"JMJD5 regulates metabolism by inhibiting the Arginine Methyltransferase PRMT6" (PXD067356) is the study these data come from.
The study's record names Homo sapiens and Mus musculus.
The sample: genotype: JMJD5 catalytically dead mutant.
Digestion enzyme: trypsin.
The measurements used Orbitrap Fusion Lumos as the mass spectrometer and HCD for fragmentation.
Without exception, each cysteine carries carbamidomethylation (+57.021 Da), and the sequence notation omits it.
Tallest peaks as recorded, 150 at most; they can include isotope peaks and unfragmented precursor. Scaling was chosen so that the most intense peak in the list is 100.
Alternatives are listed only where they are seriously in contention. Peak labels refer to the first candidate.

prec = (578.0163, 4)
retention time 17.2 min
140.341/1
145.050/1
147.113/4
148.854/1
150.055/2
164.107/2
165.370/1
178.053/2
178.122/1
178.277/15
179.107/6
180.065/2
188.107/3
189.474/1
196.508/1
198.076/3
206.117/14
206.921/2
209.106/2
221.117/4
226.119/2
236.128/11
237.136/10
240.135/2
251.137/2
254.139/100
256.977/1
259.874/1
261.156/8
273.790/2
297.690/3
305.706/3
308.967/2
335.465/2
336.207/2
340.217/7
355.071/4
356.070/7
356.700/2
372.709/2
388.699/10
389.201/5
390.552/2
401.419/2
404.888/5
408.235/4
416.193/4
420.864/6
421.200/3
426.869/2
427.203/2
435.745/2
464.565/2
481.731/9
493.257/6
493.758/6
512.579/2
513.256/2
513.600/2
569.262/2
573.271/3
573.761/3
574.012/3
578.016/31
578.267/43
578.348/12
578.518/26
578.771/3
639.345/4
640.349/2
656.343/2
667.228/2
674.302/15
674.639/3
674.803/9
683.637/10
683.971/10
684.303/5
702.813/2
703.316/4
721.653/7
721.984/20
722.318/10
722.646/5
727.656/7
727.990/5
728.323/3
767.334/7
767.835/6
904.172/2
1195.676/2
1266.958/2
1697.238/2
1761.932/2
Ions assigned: p(4+) M+1 at 578.27; p(4+) at 578.02; p(4+) M+2 at 578.52; b11(2+) at 674.30; b17(3+) M+1 at 683.97; b17(3+) at 683.64; y6(2+) at 388.70; b11(2+) M+1 at 674.80; y8(2+) at 481.73; y2 at 261.16; b13(2+) at 767.33; b18(3+) at 721.65; b13(2+) M+1 at 767.84; b8(2+) M+1 at 493.76; b8(2+) at 493.26; b17(3+) M+2 at 684.30; y6(2+) M+1 at 389.20; b12(2+) M+1 at 703.32; y1 at 147.11; p-NH3(4+) at 573.76; p-NH3(4+) M+1 at 574.01; p(4+) M+3 at 578.77; b9(2+) at 573.27; b12(2+) at 702.81; b7(2+) at 435.75
Assignment: TREVLRDDCSDGETREENK
Confidence: 90%
PTMs: only the fixed ones; Monoisotopic mass: 2308.0350 Da; Precursor mass error: +0.5 ppm; Explained intensity: 40%; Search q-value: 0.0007; Taxon: Homo sapiens; Measured neutral mass: 2308.036 Da